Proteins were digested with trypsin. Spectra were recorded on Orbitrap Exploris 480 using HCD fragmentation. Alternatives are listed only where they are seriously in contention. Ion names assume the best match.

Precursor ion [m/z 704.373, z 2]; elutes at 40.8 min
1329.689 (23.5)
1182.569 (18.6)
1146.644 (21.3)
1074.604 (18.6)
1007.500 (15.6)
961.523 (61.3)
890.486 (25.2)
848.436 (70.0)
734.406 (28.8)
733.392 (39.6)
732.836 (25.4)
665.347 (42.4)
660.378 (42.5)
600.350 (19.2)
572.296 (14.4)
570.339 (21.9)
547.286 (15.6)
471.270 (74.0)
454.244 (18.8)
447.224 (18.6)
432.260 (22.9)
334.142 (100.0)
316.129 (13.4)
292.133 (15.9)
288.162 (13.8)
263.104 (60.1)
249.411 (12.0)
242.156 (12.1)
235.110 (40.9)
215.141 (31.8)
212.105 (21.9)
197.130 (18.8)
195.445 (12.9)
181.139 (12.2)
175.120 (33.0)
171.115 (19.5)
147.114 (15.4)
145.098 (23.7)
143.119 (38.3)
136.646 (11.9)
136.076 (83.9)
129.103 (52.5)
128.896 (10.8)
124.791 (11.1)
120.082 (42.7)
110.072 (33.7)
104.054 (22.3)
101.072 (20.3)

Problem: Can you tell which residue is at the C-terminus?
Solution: R, arginine.

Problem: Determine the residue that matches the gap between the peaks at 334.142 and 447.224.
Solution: The peaks are 113.082 apart, matching leucine or isoleucine (L/I) with residue mass 113.084.

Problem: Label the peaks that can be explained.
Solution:
  101.072 immonium Q
  120.082 immonium F
  136.076 immonium Y
  175.120 y1
  197.130 VP internal
  235.110 a2
  263.104 b2
  316.129 b3-18
  334.142 b3
  447.224 b4
  454.244 y4-17
  471.270 y4
  570.339 y5
  848.436 y7
  961.523 y8
  1074.604 y9

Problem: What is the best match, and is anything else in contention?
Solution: DFALLDYVPAQR (confidence 99%)

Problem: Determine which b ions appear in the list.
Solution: b2, b3 and b4.

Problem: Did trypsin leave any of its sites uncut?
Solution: Missed cleavages: none.